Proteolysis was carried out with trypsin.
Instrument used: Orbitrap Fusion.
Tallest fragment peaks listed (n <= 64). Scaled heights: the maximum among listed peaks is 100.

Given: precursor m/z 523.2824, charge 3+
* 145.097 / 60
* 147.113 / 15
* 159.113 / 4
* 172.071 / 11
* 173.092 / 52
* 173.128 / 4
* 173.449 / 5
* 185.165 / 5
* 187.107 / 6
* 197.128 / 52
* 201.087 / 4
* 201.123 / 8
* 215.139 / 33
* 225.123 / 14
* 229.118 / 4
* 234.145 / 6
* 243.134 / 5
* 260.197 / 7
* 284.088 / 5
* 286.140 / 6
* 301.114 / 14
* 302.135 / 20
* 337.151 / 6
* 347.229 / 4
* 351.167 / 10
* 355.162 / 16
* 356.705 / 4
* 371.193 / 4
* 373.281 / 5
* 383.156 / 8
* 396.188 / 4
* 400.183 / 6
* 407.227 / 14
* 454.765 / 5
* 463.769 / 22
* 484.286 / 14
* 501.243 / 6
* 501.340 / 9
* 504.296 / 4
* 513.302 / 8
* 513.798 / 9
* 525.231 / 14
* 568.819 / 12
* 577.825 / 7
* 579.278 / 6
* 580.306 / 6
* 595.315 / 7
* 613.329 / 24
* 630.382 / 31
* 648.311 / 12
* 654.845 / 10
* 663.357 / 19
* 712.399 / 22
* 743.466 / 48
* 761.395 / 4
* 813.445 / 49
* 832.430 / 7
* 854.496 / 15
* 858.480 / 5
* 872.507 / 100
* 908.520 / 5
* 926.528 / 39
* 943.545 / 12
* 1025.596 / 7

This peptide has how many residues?
Peptide length = 14 residues.

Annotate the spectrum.
813.445 -> y7 | 926.528 -> y8 | 215.139 -> a2 | 613.329 -> y5 | 463.769 -> y8^2+ | 712.399 -> y6 | 663.357 -> y12^2+ | 147.113 -> y1 | 301.114 -> GNE internal | 407.227 -> y7^2+ | 525.231 -> b5-18 | 225.123 -> b2-18 | 484.286 -> y4 | 568.819 -> y10-18^2+ | 654.845 -> y12-17^2+ | 513.302 -> y9^2+ | 595.315 -> y5-18 | 577.825 -> y10^2+ | 1025.596 -> y9 | 234.145 -> y2 | 400.183 -> GNEV internal | 243.134 -> b2 | 908.520 -> y8-18 | 454.765 -> y8-18^2+ | 347.229 -> y3 | 356.705 -> y6^2+ | 504.296 -> y9-18^2+ | 396.188 -> b4-18

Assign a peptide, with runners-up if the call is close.
EIGNEVLTVEHLSK (almost certain)
Further peaks fit a co-eluting peptide: TAEIEQLIK, charge 2, m/z 522.80; its peaks: 173.092 -> b2 | 260.197 -> y2 | 302.135 -> b3 | 373.281 -> y3 | 501.340 -> y4 | 630.382 -> y5 | 743.466 -> y6 | 872.507 -> y7 | 943.545 -> y8